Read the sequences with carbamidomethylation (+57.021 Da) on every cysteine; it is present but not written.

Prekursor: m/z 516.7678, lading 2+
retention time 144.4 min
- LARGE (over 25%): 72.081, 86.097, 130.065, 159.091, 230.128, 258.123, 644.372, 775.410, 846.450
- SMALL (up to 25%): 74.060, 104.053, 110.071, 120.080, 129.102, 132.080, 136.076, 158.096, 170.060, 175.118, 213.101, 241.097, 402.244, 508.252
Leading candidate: WAMEIINR
Confidence in the match: near certain
Molecular formula: C46H73N13O12S | Monoisotopic mass: 1031.5222 Da | Mass error: -1.2 ppm | Cleavages seen: 5 of 7 | From protein: DNA polymerase III subunit alpha (dnaEA, Q88MG5) | Taxon: Pseudomonas putida | Order not fixed by the main ion series: E4-I5, I6-N7
Annotated peaks:
175.118  y1+
402.244  y3+
644.372  y5+
775.410  y6+
846.450  y7+
258.123  b2+
230.128  a2+
508.252  prec-NH3++
86.097  imm L/I
104.053  imm M
159.091  imm W

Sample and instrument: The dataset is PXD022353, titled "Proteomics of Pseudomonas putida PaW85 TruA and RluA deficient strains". The sample analysed here came from Pseudomonas putida KT2440. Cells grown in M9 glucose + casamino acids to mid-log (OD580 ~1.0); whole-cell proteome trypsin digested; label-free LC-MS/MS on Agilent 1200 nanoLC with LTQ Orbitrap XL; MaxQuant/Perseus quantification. Recorded for this sample: strain: PaW85 (KT2440 isogenic); material: whole cells; genotype: rluA deletion; medium: M9 glucose + casamino acids; time: mid-log phase. Enzyme: trypsin. Mass spectrometer: LTQ Orbitrap XL.